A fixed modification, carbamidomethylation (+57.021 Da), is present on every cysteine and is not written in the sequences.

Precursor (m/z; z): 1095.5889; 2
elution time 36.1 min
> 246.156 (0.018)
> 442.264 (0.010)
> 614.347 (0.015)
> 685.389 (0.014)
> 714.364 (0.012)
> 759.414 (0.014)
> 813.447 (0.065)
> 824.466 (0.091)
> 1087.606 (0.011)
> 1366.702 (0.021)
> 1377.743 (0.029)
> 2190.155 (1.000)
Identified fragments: y14 1377.743, b5 442.264, b7 +TA 614.347, b8 +A 685.389, b9 +Q 813.447
Interpretation: ISAAVTAAQPAGPPLSASSLQPR [0.60]

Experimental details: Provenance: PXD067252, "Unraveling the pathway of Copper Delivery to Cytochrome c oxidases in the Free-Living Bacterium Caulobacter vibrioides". Sample source (organism): Caulobacter vibrioides NA1000. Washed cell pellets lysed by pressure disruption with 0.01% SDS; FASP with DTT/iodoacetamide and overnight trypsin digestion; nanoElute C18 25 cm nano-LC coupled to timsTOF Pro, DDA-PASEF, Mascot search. Sample conditions: strain: NA1000; material: whole cells. The peptides come from proteins digested with trypsin. Acquisition was done on timsTOF Pro.